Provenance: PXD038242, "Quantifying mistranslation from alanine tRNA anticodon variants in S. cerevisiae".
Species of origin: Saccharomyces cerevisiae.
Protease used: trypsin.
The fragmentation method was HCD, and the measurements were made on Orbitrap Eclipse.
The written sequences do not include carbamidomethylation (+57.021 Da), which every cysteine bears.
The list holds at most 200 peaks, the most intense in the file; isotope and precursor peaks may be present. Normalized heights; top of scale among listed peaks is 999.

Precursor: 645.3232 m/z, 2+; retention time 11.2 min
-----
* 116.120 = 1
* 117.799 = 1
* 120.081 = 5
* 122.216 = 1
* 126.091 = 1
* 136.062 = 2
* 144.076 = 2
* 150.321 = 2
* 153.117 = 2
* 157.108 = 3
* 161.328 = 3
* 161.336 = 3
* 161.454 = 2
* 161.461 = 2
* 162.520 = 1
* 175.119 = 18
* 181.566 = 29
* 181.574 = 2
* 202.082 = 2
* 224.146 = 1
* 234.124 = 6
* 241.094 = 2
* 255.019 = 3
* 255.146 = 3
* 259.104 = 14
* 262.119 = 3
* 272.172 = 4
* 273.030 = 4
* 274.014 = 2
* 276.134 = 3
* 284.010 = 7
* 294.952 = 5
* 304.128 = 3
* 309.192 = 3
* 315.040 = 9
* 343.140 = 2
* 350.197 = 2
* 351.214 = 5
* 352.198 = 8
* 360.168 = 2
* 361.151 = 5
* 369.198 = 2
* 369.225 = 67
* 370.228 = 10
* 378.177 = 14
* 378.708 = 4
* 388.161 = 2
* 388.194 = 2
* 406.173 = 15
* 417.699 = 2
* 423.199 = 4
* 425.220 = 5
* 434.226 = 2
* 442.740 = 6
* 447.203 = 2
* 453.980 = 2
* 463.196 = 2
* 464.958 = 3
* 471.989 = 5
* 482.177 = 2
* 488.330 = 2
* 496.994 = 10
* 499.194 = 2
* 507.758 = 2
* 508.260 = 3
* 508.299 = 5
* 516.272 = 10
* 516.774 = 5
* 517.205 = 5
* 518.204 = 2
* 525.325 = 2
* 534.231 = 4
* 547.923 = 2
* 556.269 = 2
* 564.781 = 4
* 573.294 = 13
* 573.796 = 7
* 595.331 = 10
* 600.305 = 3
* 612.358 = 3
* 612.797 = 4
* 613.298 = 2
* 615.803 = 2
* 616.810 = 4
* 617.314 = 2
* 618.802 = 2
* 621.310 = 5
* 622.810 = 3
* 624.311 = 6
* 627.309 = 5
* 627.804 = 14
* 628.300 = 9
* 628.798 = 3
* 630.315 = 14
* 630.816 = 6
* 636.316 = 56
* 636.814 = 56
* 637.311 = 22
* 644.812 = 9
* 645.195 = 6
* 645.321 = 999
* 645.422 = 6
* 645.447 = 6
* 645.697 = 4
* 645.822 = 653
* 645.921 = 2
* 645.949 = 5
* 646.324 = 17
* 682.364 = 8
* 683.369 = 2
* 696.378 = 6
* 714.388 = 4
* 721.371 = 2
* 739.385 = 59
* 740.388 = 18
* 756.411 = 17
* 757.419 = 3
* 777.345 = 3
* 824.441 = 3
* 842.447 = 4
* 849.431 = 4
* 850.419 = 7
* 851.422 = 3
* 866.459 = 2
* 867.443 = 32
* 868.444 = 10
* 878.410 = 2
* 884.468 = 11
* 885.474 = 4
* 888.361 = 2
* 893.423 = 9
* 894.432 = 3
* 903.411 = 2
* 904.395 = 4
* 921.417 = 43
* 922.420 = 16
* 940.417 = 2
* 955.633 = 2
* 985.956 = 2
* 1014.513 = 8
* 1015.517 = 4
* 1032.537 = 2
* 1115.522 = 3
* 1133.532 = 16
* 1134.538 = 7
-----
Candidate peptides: {"GSNFQGSSRPPR": "99%"}
Elemental formula: C53H84N20O18 | Theoretical neutral mass: 1288.6272 Da | Bonds covered: 11 of 11 | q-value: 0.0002
Identified fragments: 175.119 [y(1)] | 272.172 [y(2)] | 369.225 [y(3)] | 525.325 [y(4)] | 612.358 [y(5)] | 350.197 [y(6)++] | 756.411 [y(7)] | 378.708 [y(7)++] | 884.468 [y(8)] | 442.740 [y(8)++] | 516.272 [y(9)++] | 573.294 [y(10)++] | 616.810 [y(11)++] | 259.104 [b(3)] | 406.173 [b(4)] | 534.231 [b(5)] | 921.417 [b(9)] | 1115.522 [b(11)] | 157.108 [y(1)-H2O] | 255.146 [y(2)-NH3] | 351.214 [y(3)-H2O] | 352.198 [y(3)-NH3] | 508.299 [y(4)-NH3] | 595.331 [y(5)-NH3] | 682.364 [y(6)-NH3] | 739.385 [y(7)-NH3] | 866.459 [y(8)-H2O] | 867.443 [y(8)-NH3] | 434.226 [y(8)-NH3++] | 1014.513 [y(9)-NH3] | 507.758 [y(9)-NH3++] | 564.781 [y(10)-NH3++] | 241.094 [b(3)-H2O] | 388.161 [b(4)-H2O] | 517.205 [b(5)-NH3] | 903.411 [b(9)-H2O] | 904.395 [b(9)-NH3] | 378.177 [a(4)] | 893.423 [a(9)] | 636.316 [precursor-H2O++] | 645.321 [precursor++] | 202.082 [SN internal] | 234.124 [NF-CO internal] | 262.119 [NF internal] | 276.134 [FQ internal] | 388.194 [GSSR internal] | 120.081 [imm. F] | 370.228 [y(3) 13C] | 516.774 [y(9)++ 13C] | 518.204 [b(5)-NH3 13C] | 573.796 [y(10)++ 13C] | 617.314 [y(11)++ 13C] | 636.814 [precursor-H2O++ 13C] | 637.311 [precursor-H2O++ 13C2] | 683.369 [y(6)-NH3 13C] | 740.388 [y(7)-NH3 13C] | 757.419 [y(7) 13C] | 868.444 [y(8)-NH3 13C] | 885.474 [y(8) 13C] | 894.432 [a(9) 13C] | 922.420 [b(9) 13C] | 1015.517 [y(9)-NH3 13C]